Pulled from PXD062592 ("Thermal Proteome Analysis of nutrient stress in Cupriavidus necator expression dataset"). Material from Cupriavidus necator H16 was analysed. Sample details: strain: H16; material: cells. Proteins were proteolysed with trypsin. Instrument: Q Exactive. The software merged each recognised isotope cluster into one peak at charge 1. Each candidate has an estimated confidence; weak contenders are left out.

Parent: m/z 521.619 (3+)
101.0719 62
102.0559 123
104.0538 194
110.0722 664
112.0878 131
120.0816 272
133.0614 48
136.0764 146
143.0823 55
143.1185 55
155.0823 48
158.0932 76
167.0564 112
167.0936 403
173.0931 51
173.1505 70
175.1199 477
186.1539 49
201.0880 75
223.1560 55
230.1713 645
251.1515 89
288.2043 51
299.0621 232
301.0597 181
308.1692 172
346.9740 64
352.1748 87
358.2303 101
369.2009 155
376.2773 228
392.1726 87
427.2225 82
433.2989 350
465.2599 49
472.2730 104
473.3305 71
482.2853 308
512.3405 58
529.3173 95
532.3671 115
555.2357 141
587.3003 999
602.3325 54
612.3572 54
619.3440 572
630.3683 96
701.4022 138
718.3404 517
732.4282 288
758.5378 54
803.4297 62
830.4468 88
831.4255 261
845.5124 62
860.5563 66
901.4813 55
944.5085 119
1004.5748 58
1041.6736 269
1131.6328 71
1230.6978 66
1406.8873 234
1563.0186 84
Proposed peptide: [+229.1629]-QNDMILHLH[+57.0215]R (very likely)
Modifications: a TMT 6/10/11-plex tag on the N-terminus and carbamidomethylation on H9 | Formula: C64[13C]4H112N21[15N]O18S | Calculated mass: 1561.8350 Da | Backbone bonds with an ion: 9 of 9 | Observed mass: 1561.835 Da
What each peak is: immonium Q at 101.0719; immonium M at 104.0538; immonium H at 110.0722; immonium R-NH3 at 112.0878; y1-NH3+ at 158.0932; y1+ at 175.1199; int. LH-CO at 223.1560; intact tag at 230.1713; int. LH at 251.1515; y2-NH3+ at 352.1748; b1+ at 358.2303; y2+ at 369.2009; y3-NH3+ at 465.2599; b2+ at 472.2730; y3+ at 482.2853; b3+ at 587.3003; y4+ at 619.3440; b4+ at 718.3404; y5+ at 732.4282; a5+ at 803.4297; b5+ at 831.4255; y6+ at 845.5124; b6+ at 944.5085